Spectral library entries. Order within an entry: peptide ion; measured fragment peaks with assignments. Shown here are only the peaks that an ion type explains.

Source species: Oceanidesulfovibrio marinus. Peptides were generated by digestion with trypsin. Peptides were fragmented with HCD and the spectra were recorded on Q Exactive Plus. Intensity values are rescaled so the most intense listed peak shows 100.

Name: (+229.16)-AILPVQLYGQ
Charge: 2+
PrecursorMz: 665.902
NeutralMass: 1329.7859
masses: [101.071, 136.075, 147.076, 169.133, 186.087, 187.071, 197.128, 204.098, 214.155, 221.092, 230.170, 242.150, 249.159, 277.154, 301.207, 325.186, 334.174, 350.133, 367.160, 386.296, 414.290, 438.269, 480.243, 499.379, 527.374, 624.426, 695.501, 723.495, 823.561, 851.554, 936.643, 964.638, 1127.700]
heights: [27, 46, 55, 5, 3, 21, 6, 49, 8, 4, 40, 4, 8, 4, 7, 34, 2, 3, 17, 4, 22, 4, 3, 3, 100, 3, 6, 43, 5, 54, 3, 20, 4]
label: ["immonium Q", "immonium Y", "y1+", "PV-CO internal", "y2-H2O+", "y2-NH3+", "PV internal", "y2+", "QL-CO internal", "YG internal", "whole tag", "QL internal", "LY-CO internal", "LY internal", "b1+", "PVQ internal", "LYG internal", "y3-NH3+", "y3+", "a2+", "b2+", "LPVQ internal", "y4+", "a3+", "b3+", "b4+", "a5+", "b5+", "a6+", "b6+", "a7+", "b7+", "b8+"]
Estimated confidence: firm

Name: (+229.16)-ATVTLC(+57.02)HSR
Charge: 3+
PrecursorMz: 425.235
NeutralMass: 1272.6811
masses: [110.071, 112.087, 133.043, 175.119, 200.108, 230.169, 262.150, 271.118, 271.609, 280.123, 298.096, 301.207, 336.665, 374.259, 381.198, 382.182, 384.243, 387.189, 399.209, 402.254, 419.230, 473.328, 483.310, 501.322, 541.228, 542.212, 559.240, 574.374, 584.360, 602.370, 672.323, 687.459, 697.443, 715.456, 773.371, 875.484]
heights: [27, 4, 39, 25, 15, 7, 33, 7, 8, 19, 12, 12, 11, 6, 5, 5, 7, 6, 61, 72, 5, 23, 7, 70, 5, 9, 100, 4, 34, 68, 30, 3, 5, 12, 14, 3]
label: ["immonium H", "immonium R-NH3", "immonium C(cam)", "y1+", "y3++", "whole tag", "y2+", "y4-H2O++", "y4-NH3++", "y4++", "C(+57.02)H internal", "b1+", "y5++", "a2+", "y3-H2O+", "y3-NH3+", "b2-H2O+", "y6++", "y3+", "b2+", "precursor-H2O+++", "a3+", "b3-H2O+", "b3+", "y4-H2O+", "y4-NH3+", "y4+", "a4+", "b4-H2O+", "b4+", "y5+", "a5+", "b5-H2O+", "b5+", "y6+", "b6+"]
Estimated confidence: firm

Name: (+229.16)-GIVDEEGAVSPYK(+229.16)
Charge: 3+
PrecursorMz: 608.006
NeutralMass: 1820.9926
masses: [102.055, 136.076, 230.170, 318.699, 376.275, 400.275, 499.344, 539.339, 614.370, 636.391, 723.423, 743.415, 822.492, 872.457, 929.477, 972.517, 1000.514, 1099.581]
heights: [20, 15, 100, 39, 66, 8, 14, 29, 24, 59, 41, 20, 5, 6, 24, 6, 37, 5]
label: ["immonium E", "immonium Y", "whole tag", "y3++", "y1+", "b2+", "b3+", "y2+", "b4+", "y3+", "y4+", "b5+", "y5+", "b6+", "b7+", "a8+", "b8+", "b9+"]
Estimated confidence: firm

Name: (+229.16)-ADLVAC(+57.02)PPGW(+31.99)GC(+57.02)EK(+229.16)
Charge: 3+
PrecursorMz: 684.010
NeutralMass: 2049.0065
masses: [102.055, 133.043, 230.170, 252.134, 376.275, 416.233, 470.202, 505.317, 529.318, 538.755, 547.760, 587.281, 596.286, 600.390, 628.386, 665.348, 699.423, 722.369, 831.458, 859.453, 940.439, 997.461, 1094.512, 1191.565]
heights: [4, 28, 13, 6, 29, 18, 7, 13, 32, 4, 29, 8, 100, 4, 43, 7, 47, 17, 18, 40, 4, 8, 19, 11]
label: ["immonium E", "immonium C(cam)", "whole tag", "PPG internal", "y1+", "b2+", "PPGW(+31.99) internal", "y2+", "b3+", "y7-H2O++", "y7++", "y8-H2O++", "y8++", "a4+", "b4+", "y3+", "b5+", "y4+", "a6+", "b6+", "y5+", "y6+", "y7+", "y8+"]
Estimated confidence: good

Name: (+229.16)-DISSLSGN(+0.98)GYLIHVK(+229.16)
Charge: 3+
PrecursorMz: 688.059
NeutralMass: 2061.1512
masses: [110.071, 136.075, 230.170, 306.704, 345.196, 363.246, 376.275, 458.279, 475.343, 529.830, 612.402, 632.343, 682.054, 725.486, 745.428, 794.413, 832.460, 889.485, 1004.509, 1061.528, 1224.594, 1337.676, 1450.760]
heights: [60, 100, 42, 80, 11, 16, 99, 8, 72, 14, 85, 9, 8, 25, 21, 10, 9, 8, 18, 28, 19, 14, 11]
label: ["immonium H", "immonium Y", "whole tag", "y3++", "b1+", "y4++", "y1+", "b2+", "y2+", "y7++", "y3+", "b4+", "precursor-H2O+++", "y4+", "b5+", "b13++", "b6+", "b7+", "b8+", "b9+", "b10+", "b11+", "b12+"]
Estimated confidence: firm